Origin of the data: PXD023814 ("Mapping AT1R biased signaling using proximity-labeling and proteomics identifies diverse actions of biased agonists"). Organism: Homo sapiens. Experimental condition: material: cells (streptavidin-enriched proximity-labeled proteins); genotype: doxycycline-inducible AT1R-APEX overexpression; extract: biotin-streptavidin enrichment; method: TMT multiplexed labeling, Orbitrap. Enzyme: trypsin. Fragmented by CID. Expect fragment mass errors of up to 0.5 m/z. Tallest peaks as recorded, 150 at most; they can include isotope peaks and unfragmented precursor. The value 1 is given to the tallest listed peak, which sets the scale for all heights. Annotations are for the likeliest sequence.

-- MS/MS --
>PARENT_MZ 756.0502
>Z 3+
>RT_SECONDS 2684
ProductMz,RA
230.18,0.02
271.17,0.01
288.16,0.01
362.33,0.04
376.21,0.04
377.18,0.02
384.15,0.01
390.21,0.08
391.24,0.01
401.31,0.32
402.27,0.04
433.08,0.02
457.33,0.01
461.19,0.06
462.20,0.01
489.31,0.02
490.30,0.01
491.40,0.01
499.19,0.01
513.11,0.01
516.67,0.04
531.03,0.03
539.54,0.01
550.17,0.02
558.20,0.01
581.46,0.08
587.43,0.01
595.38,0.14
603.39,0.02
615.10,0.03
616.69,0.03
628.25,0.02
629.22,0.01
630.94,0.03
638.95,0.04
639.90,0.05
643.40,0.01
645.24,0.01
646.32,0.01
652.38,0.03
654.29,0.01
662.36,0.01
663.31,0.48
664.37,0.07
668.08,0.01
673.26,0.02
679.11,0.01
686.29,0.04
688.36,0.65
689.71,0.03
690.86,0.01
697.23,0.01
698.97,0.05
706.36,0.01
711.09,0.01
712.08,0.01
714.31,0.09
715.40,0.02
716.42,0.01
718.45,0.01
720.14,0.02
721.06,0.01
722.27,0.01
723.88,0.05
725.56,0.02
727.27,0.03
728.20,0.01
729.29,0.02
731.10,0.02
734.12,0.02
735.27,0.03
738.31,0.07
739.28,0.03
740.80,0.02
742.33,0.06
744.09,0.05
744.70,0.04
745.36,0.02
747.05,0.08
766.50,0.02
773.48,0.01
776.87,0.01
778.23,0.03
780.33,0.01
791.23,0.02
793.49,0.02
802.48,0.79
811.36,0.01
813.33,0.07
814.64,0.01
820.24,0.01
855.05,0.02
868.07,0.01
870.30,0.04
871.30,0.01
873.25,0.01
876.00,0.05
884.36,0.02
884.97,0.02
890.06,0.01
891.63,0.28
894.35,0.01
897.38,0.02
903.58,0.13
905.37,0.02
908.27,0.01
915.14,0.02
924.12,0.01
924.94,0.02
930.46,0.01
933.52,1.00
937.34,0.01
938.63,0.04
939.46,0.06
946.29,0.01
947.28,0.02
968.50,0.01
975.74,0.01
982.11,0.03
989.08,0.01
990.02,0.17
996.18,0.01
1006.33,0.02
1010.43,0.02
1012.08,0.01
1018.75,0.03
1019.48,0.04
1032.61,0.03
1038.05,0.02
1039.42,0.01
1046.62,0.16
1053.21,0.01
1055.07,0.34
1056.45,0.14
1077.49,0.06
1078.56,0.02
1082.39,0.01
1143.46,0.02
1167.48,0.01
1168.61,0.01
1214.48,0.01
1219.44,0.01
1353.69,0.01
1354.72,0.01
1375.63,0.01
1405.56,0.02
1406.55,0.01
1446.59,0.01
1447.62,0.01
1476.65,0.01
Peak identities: no ion series assigned
Putative peptide: none found
Observed mass: 2265.129 Da